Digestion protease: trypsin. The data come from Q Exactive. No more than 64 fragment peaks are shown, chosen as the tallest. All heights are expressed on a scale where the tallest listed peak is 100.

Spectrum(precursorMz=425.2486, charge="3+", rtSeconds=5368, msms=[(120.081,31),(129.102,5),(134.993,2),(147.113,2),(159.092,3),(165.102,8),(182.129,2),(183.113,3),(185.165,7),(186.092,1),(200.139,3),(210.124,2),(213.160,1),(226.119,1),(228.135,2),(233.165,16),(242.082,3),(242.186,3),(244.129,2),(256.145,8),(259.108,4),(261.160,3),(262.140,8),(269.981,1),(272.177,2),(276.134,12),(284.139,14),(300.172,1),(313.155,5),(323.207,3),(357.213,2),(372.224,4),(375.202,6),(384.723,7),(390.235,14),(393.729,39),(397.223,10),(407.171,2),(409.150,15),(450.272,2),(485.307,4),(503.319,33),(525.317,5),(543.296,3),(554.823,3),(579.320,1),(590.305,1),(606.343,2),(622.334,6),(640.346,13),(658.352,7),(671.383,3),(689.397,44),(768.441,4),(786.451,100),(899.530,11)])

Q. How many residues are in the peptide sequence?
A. 10 residues in total.

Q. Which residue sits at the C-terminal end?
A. Lysine, K.

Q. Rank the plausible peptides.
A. FQVLPWLKDK
Conf.: secure

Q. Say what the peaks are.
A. 786.45 is y6; 689.40 is y5; 393.73 is y6²⁺; 503.32 is y4; 120.08 is imm. F; 390.24 is y3; 284.14 is int(PW); 640.35 is int(PWLKD); 276.13 is b2; 899.53 is y7; 397.22 is int(LPW); 262.14 is y2; 256.15 is int(PW-CO); 384.72 is y6-H2O²⁺; 185.17 is int(VL-CO); 375.20 is b3; 525.32 is int(PWLK); 129.10 is y1-H2O; 768.44 is y6-H2O; 372.22 is y3-H2O; 485.31 is y4-H2O; 259.11 is b2-NH3; 543.30 is int(WLKD); 200.14 is int(QV-CO); 671.38 is y5-H2O; 159.09 is imm. W; 242.19 is int(LK); 450.27 is y7²⁺; 244.13 is y2-H2O; 357.21 is int(LKD); 228.14 is int(QV); 272.18 is int(WL-CO); 147.11 is y1; 300.17 is int(WL); 213.16 is int(VL)